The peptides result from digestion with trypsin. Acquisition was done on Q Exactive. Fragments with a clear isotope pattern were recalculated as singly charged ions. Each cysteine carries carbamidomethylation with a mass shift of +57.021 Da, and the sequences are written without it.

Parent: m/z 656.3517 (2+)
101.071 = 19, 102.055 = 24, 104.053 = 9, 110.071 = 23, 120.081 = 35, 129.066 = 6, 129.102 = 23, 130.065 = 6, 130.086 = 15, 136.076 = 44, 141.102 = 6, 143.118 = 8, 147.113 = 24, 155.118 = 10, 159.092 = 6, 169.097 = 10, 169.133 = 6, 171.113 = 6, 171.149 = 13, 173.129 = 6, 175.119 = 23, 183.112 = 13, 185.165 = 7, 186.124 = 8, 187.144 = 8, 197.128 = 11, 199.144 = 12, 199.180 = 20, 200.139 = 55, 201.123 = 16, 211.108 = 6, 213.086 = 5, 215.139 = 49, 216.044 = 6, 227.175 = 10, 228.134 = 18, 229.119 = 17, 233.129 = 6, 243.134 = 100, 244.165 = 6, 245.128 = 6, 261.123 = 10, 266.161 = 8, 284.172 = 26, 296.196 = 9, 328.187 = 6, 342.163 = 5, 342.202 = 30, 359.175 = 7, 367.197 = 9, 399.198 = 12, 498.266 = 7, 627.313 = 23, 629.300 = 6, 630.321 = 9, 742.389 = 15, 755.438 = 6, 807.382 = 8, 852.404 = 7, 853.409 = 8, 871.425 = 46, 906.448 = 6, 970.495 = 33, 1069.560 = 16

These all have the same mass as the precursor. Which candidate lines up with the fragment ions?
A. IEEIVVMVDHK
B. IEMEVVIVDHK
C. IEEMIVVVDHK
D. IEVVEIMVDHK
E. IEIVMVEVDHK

Result: D, IEVVEIMVDHK. Series b and y, matched ions: 7 for A, 6 for B, 6 for C, 11 for D and 7 for E.

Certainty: high
Identified fragments:
- b2, 243.13
- a2, 215.14
- y7, 871.43
- y8, 970.50
- b3, 342.20
- y2, 284.17
- E immonium, 102.06
- y1, 147.11
- y1-18, 129.10
- H immonium, 110.07
- EV internal, 229.12
- y9, 1069.56
- EV-28 internal, 201.12
- y6, 742.39
- y1-17, 130.09
- VV-28 internal, 171.15
- VV internal, 199.14
- y3, 399.20
- M immonium, 104.05
- y2-18, 266.16
- y7-18, 853.41
- y4, 498.27
- EVV internal, 328.19
- EV-18 internal, 211.11
- y5, 629.30